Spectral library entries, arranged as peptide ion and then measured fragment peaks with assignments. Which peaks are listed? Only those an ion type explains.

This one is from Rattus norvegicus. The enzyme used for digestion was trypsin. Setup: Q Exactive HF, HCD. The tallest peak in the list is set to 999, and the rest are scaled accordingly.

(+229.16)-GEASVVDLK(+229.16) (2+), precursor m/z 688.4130
(102.056 | 89) "imm E"
(230.170 | 999) "tag ion"
(287.191 | 75) "b1"
(376.276 | 581) "y1"
(416.234 | 167) "b2"
(487.272 | 76) "b3"
(489.360 | 632) "y2"
(574.307 | 97) "b4"
(604.392 | 120) "y3"
(679.407 | 183) "precursor-H2O++"
(703.455 | 116) "y4"
(772.442 | 127) "b6"
(887.469 | 516) "b7"
(960.589 | 74) "y7"
(1000.545 | 76) "b8"
Probability: 99%

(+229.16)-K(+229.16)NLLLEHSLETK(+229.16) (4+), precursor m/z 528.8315
(102.056 | 164) "imm E"
(110.072 | 383) "imm H"
(230.171 | 192) "tag ion"
(376.276 | 999) "y1"
(436.282 | 58) "b7+++"
(464.323 | 57) "b4++"
(465.293 | 87) "b8+++"
(477.322 | 164) "y2"
(520.860 | 59) "b5++"
(524.329 | 66) "precursor-H2O++++"
(524.577 | 32) "precursor-NH3++++"
(585.389 | 259) "b6++"
(588.347 | 46) "y3-H2O"
(606.365 | 182) "y3"
(719.448 | 66) "y4"
(806.487 | 64) "y5"
Probability: 99%

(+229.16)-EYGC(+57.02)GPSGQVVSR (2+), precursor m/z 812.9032
(158.092 | 132) "y1-NH3"
(175.119 | 512) "y1"
(230.171 | 825) "tag ion"
(245.126 | 223) "y2-NH3"
(262.152 | 161) "y2"
(331.218 | 331) "a1"
(344.193 | 108) "y3-NH3"
(359.213 | 999) "b1"
(361.221 | 103) "y3"
(494.283 | 113) "a2"
(522.279 | 334) "b2"
(579.304 | 157) "b3"
(645.360 | 136) "y6"
(739.334 | 189) "b4"
(796.357 | 328) "b5"
(803.900 | 385) "precursor-H2O++"
(804.392 | 485) "precursor-NH3++"
(829.454 | 177) "y8"
(886.463 | 108) "y9"
(1037.453 | 123) "b8"
(1103.532 | 268) "y11"
(1165.523 | 307) "b9"
(1266.591 | 564) "y12"
(1450.664 | 172) "b12"
Probability: 99%